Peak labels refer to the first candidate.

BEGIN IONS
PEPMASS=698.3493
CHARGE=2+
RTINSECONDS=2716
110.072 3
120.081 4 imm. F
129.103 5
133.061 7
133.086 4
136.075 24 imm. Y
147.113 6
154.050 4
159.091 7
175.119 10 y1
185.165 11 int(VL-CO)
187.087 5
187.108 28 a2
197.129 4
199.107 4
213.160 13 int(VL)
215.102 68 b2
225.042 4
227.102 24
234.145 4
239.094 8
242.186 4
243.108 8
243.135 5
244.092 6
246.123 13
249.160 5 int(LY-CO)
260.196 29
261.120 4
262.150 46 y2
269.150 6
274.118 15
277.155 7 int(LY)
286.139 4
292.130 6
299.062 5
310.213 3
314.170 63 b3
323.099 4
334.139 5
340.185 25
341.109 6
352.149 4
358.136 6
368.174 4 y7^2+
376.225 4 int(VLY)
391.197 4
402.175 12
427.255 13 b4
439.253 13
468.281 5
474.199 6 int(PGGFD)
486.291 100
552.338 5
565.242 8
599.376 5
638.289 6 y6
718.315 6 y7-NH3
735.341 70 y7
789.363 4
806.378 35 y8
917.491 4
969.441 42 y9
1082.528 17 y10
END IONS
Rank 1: DVVLYAPGGFDSR
Estimated probability: 99%
Not ruled out: none found
PTMs: none | Elemental formula: C63H94N16O20 | Mass error: +0.7 ppm | Explained intensity: 55% | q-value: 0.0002 | Stretches of unproven order: D1-V2, G8-D11

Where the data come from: The protein sample was treated with trypsin for digestion. Note that the data were acquired on Q Exactive with HCD fragmentation.